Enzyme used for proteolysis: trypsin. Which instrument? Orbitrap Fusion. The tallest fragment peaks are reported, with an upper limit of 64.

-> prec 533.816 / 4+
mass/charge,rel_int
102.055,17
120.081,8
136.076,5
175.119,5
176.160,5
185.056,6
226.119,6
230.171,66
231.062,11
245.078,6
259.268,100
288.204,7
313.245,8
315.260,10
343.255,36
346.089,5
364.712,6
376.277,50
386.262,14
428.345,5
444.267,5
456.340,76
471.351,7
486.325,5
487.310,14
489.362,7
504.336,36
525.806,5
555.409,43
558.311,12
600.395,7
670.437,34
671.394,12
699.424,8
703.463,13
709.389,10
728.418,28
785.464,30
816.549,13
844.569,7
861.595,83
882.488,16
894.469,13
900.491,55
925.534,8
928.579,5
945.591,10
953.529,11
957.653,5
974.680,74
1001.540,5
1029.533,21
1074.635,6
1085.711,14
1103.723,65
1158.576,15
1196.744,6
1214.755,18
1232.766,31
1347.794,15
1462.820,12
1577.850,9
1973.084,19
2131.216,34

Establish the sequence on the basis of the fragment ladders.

In neutral form, the 4+ precursor at m/z 533.816 has a mass of 2131.235 Da.

y ions, from the C-terminus, starting at water plus a proton (19.018):
y1 376.277: +357.259 = K(+229.16)
y2 504.336: +128.059 = Q
y3 861.595: +357.259 = K(+229.16)
y4 974.680: +113.085 = L/I
y5 1103.723: +129.043 = E
y6 1232.766: +129.043 = E
y7 1347.794: +115.028 = D
y8 1462.820: +115.026 = D
y9 1577.850: +115.030 = D
MH+ exceeds the last y ion by 554.39, corresponding to a gap of unknown composition

b series, reading in from the N-terminus, initial value a proton (1.007):
b1 343.255: +342.248 = L/I with the terminal +229.16
b2 456.340: +113.085 = L/I
b3 555.409: +99.069 = V
b4 670.437: +115.028 = D
b5 785.464: +115.027 = D
b6 900.491: +115.027 = D
b7 1029.533: +129.042 = E
b8 1158.576: +129.043 = E

Record: peptide (+229.16)-ILVDDDEELK(+229.16)QK(+229.16), matched; mass 2131.234 Da, calculated. The mass differences alone cannot distinguish L from I.

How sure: confident, 99%
Fragment matches:
imm E: 102.06
cleaved tag: 230.17
internal DD: 231.06
internal DE: 245.08
a1: 315.26
b1: 343.26
internal DDD: 346.09
y1: 376.28
a2: 428.35
b2: 456.34
internal LK(+229.16): 471.35
y2-H2O: 486.33
y2-NH3: 487.31
y2: 504.34
b3: 555.41
internal ELK(+229.16): 600.40
b4: 670.44
b5: 785.46
y3-NH3: 844.57
y3: 861.60
b6-H2O: 882.49
b6: 900.49
y4-NH3: 957.65
y4: 974.68
a7: 1001.54
b7: 1029.53
y5-H2O: 1085.71
y5: 1103.72
b8: 1158.58
y6-H2O: 1214.76
y6: 1232.77
y7: 1347.79
y8: 1462.82
y9: 1577.85